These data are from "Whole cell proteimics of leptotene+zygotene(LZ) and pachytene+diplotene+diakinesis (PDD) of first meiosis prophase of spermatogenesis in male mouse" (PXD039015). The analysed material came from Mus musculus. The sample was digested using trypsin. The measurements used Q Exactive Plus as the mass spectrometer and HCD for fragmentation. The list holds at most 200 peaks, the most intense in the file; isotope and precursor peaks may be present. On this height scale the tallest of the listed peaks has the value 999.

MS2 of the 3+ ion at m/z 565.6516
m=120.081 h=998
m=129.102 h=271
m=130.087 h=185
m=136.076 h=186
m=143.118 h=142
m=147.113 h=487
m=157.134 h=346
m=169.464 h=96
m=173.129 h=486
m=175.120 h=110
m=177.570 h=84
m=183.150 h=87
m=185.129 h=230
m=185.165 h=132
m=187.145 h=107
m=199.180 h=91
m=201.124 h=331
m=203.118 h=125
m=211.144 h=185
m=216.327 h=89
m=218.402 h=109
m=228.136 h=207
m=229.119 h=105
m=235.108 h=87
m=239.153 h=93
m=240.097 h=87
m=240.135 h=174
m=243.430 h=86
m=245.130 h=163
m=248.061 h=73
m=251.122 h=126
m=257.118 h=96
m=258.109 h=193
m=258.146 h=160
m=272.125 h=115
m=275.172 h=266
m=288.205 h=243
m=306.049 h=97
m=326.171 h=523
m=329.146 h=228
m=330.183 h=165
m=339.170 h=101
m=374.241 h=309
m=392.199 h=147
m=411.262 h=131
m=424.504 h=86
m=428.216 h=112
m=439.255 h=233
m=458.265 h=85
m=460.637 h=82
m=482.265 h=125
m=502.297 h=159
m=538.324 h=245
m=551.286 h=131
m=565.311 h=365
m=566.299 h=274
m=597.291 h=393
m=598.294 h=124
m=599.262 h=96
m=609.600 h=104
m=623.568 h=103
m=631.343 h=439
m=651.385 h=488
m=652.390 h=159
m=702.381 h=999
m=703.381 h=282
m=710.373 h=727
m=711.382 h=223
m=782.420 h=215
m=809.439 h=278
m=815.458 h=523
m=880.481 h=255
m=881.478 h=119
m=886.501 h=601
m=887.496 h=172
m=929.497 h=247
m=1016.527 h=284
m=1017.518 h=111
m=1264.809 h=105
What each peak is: 147.11 y1+ +K, 275.17 y2+ +Q, 374.24 y3+ +V, 502.30 y4+ +Q, 631.34 y5+ +E, 702.38 y6+ +A, 815.46 y7+ +L, 886.50 y8+ +A, 272.13 b3+ +VGD, 482.27 b5+ +PL, 597.29 b6+ +D, 710.37 b7+ +L, 809.44 b8+ +V, 880.48 b9+ +A, 130.09 y1-NH3+, 258.15 y2-NH3+, 129.10 a2+, 326.17 int DPL, 329.15 int AEQ, 428.22 int AEQV, 439.26 int PLDL, 538.32 int PLDLV, 598.29 b6+ 13C, 703.38 y6+ 13C, 711.38 b7+ 13C, 881.48 b9+ 13C
Sequence: VGDPLDLVALAEQVQK (very strong)
Formula: C75H127N19O25; Monoisotopic mass: 1693.9251 Da; Precursor error: +4.7 ppm; Explained intensity: 47%; Cleavages seen: 12 of 15; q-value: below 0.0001; Taxon: Mus musculus; Precursor neutral mass: 1693.933 Da; Order not fixed by the main ion series: V1-D3, P4-L5